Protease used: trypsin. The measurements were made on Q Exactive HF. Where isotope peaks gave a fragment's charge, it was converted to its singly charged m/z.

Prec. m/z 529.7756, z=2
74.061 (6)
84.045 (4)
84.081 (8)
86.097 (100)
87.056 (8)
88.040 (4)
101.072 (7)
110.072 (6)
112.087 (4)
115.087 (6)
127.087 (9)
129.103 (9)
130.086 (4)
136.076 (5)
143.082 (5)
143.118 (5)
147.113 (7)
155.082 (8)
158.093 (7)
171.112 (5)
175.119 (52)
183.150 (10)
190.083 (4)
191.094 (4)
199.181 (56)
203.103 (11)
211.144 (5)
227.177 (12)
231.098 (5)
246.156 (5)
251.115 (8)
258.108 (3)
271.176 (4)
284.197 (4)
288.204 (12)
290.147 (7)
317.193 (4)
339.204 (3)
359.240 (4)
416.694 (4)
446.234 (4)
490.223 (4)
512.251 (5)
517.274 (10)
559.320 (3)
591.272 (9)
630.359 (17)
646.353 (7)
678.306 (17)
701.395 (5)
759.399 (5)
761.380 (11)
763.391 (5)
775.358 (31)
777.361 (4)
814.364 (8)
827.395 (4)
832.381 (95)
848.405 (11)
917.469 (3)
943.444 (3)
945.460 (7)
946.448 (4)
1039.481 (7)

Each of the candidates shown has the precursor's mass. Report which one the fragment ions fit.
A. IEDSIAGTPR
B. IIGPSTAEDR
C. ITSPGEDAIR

B, peptide IIGPSTAEDR. A count of matched b and y ions gives 3 for A, 11 for B and 4 for C.

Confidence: 99%
Fragment matches:
* 74.061 = Imm-T
* 84.045 = Imm-E-H2O
* 86.097 = Imm-L/I
* 88.040 = Imm-D
* 112.087 = Imm-R-NH3
* 127.087 = internal GP-CO
* 143.118 = internal IG-CO
* 155.082 = internal GP
* 158.093 = y1-NH3+
* 171.112 = internal IG
* 175.119 = y1+
* 199.181 = a2+
* 227.177 = b2+
* 284.197 = b3+
* 290.147 = y2+
* 416.694 = y8++
* 490.223 = y4+
* 591.272 = y5+
* 678.306 = y6+
* 775.358 = y7+
* 814.364 = y8-H2O+
* 832.381 = y8+
* 945.460 = y9+